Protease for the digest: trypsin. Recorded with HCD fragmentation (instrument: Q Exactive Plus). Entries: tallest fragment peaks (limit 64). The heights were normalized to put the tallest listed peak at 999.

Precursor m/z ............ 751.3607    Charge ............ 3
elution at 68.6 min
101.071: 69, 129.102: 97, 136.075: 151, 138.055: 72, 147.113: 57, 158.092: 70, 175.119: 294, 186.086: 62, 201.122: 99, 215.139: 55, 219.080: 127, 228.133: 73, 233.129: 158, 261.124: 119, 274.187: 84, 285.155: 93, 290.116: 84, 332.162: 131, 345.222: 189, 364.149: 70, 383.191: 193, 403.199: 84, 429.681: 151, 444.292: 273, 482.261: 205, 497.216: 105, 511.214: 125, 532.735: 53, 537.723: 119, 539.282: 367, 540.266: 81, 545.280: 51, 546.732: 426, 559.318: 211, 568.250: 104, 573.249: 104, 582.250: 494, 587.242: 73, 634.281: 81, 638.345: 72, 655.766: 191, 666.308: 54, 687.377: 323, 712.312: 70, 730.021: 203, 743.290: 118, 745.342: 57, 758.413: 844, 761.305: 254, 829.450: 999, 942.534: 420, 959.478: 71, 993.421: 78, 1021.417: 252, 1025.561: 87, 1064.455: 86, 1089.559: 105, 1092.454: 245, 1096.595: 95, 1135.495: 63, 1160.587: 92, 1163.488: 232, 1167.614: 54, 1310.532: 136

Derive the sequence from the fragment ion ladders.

The neutral mass is 2251.060 Da for the 3+ precursor at m/z 751.3607.

Series: y; read from: C-terminus; start: water plus a proton (19.018):
y1 175.119: +156.101 = R
y2 274.187: +99.068 = V
y3 345.222: +71.035 = A
y4 444.292: +99.070 = V
y5 559.318: +115.026 = D
y6 687.377: +128.059 = Q
y7 758.413: +71.036 = A
y8 829.450: +71.037 = A
y9 942.534: +113.084 = L/I
y10 1089.559: +147.025 = M(+15.99)
Last y -> MH+ (whole peptide): 1162.51 = residues left unassigned

b fragments, read from the N-terminus, starting with one proton (1.007):
b? 587.242: +586.235 = residues left unassigned
b? 761.305: +174.063 = possibly S + S
b? 1021.417: +260.112 = a gap consistent with L/I + M(+15.99), or P + Y
b? 1092.454: +71.037 = A
b? 1163.488: +71.034 = A
b? 1310.532: +147.044 = M(+15.99)

What the steps support is <586.235><174.063><260.112>AAM[Oxidation]LAAQDVAVR; they leave the rest open. Leu and Ile weigh the same, so both are written L.

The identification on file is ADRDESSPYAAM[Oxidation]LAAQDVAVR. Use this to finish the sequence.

586.235: ADRDE, 586.235 by calculation
174.063: SS, 174.064 by calculation
260.112: PY, 260.116 by calculation
Its calculated mass is 2251.054 Da, and the precursor gives 2251.060.

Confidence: confident
Interpreted peaks: 101.071 [imm(Q)], 136.075 [imm(Y)], 158.092 [y1-NH3], 175.119 [y1], 219.080 [int. AM[Oxidation]], 233.129 [int. PY-CO], 261.124 [int. PY], 274.187 [y2], 290.116 [int. AAM[Oxidation]], 332.162 [int. PYA], 345.222 [y3], 403.199 [int. PYAA], 429.681 [b8^2+], 444.292 [y4], 511.214 [b9^2+], 537.723 [b10-H2O^2+], 546.732 [b10^2+], 559.318 [y5], 573.249 [b11-H2O^2+], 582.250 [b11^2+], 587.242 [b5], 655.766 [b12^2+], 687.377 [y6], 712.312 [b13^2+], 730.021 [prec-CH4SO^3+], 743.290 [b7-H2O], 758.413 [y7], 761.305 [b7], 829.450 [y8], 942.534 [y9], 993.421 [a9], 1021.417 [b9], 1064.455 [a10], 1089.559 [y10], 1092.454 [b10], 1135.495 [a11], 1163.488 [b11], 1310.532 [b12]